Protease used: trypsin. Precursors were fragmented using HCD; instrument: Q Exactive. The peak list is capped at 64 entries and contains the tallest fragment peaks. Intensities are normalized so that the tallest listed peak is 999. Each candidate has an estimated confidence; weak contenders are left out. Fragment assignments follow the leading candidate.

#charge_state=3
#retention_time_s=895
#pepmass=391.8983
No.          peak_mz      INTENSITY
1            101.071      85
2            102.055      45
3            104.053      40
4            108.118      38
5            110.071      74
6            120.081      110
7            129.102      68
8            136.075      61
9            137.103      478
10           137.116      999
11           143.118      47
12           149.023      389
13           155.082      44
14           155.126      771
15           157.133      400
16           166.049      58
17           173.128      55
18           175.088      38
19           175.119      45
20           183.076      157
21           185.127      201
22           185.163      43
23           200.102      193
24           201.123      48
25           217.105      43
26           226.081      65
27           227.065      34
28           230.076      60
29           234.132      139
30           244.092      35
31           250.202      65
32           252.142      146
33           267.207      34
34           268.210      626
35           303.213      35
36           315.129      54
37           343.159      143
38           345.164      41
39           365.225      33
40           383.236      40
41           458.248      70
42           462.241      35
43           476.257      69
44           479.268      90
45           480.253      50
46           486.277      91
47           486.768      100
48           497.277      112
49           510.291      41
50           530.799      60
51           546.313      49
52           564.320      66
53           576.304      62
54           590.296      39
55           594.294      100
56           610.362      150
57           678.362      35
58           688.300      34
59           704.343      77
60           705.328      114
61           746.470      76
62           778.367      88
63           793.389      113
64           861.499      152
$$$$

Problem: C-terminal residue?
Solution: Lysine, written K.

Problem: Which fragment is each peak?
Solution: immonium Q at 101.071 | y1-H2O at 137.116 | y1 at 155.126 | a2 at 157.133 | b2 at 185.127 | y2 at 268.210 | int. AQD at 315.129 | int. LND at 343.159 | y3-H2O at 365.225 | y3 at 383.236 | y4-H2O at 479.268 | y4-NH3 at 480.253 | y8-H2O++ at 486.277 | y8-NH3++ at 486.768 | y4 at 497.277 | y9++ at 530.799 | b5-H2O at 546.313 | b5 at 564.320 | y5 at 610.362 | y6 at 746.470 | y7 at 861.499

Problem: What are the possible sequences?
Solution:
1) IAQDK[+8.0142]LNDIK[+8.0142] (firm, 99%)

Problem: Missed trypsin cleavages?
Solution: No.

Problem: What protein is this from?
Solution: DNA repair protein RAD50 (RAD50, Q92878), residues 939 to 948.

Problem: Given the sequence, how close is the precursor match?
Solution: Taking 391.8985 as the calculated m/z, the error equals -0.4 ppm.

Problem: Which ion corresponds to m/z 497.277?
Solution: Peak m/z 497.277 -> y4: the last 4 residues (NDIK), charge 1+.